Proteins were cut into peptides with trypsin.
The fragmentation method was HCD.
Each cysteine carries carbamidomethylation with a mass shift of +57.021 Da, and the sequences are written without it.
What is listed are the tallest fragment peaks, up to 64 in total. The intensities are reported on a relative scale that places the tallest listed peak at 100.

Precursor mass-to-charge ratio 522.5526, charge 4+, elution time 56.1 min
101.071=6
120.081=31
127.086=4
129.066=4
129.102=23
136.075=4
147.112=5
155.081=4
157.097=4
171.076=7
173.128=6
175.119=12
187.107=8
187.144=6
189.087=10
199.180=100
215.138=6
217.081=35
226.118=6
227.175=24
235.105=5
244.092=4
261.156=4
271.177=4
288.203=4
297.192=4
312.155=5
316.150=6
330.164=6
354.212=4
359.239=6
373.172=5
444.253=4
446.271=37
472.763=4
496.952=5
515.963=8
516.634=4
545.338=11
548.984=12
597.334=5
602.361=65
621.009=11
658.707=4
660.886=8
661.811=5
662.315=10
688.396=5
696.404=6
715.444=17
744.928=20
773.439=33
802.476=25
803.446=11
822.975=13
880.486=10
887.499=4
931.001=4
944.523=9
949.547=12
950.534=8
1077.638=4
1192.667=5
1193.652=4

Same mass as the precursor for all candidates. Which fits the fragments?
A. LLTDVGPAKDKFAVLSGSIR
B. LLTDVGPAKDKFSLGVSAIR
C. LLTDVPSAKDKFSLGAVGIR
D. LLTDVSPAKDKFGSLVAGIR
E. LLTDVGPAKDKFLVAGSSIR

Answer: B
b and y ions matched to peaks: 19 for A, 22 for B, 11 for C, 12 for D and 19 for E.

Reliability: almost certain, 99%
Explained peaks: imm F (120.081) | int GP-CO (127.086) | int VG-CO (129.102) | int GP (155.081) | int VG (157.097) | y1 (175.119) | int VS (187.107) | int LT-CO (187.144) | int TD-CO (189.087) | a2 (199.180) | int LT (215.138) | int TD (217.081) | int GPA (226.118) | b2 (227.175) | int FS (235.105) | y2-NH3 (271.177) | y2 (288.203) | int PAK (297.192) | int LTD-H2O (312.155) | int TDV (316.150) | int LTD (330.164) | int GPAK (354.212) | y3 (359.239) | int TDVG (373.172) | y4 (446.271) | y14+++ (496.952) | y15+++ (515.963) | y5 (545.338) | y16+++ (548.984) | y6 (602.361) | y18+++ (621.009) | y19+++ (658.707) | y12++ (660.886) | y7 (715.444) | y14++ (744.928) | y15++ (773.439) | y8 (802.476) | y16++ (822.975) | y17++ (880.486) | y9 (949.547) | y10 (1077.638) | y11 (1192.667)